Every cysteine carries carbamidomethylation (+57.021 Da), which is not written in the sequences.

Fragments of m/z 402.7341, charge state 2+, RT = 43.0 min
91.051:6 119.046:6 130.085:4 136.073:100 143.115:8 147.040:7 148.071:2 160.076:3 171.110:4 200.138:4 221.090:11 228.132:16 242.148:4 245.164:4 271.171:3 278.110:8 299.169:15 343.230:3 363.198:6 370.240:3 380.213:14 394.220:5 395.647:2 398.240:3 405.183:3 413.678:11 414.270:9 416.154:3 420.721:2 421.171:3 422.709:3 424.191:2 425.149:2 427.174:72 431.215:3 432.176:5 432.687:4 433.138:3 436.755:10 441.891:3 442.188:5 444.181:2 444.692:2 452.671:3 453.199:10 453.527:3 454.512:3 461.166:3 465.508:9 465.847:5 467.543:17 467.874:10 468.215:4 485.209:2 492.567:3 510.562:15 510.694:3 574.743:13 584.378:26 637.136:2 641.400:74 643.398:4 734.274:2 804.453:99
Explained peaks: 130.085: y1-NH3+, 136.073: Imm-Y, 221.090: b2+, 228.132: int GGI, 242.148: int GIA, 278.110: b3+, 299.169: int GGIA, 343.230: y3+, 394.220: p-NH3++, 414.270: y4+, 584.378: y6+, 641.400: y7+, 804.453: p+
Likeliest peptide: YGGIAVPK (confidence 0.98)
Modifications: none; Calculated mass: 803.4541 Da; Share of listed intensity explained: 53%; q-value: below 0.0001; Species: Cuniculiplasma divulgatum

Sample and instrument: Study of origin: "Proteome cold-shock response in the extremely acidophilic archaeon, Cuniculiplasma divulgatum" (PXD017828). Organism(s): Cuniculiplasma divulgatum. Experimental condition: strain: S5 (JCM 30642T); material: cells; medium: modified DSMZ medium 88. Protease: trypsin.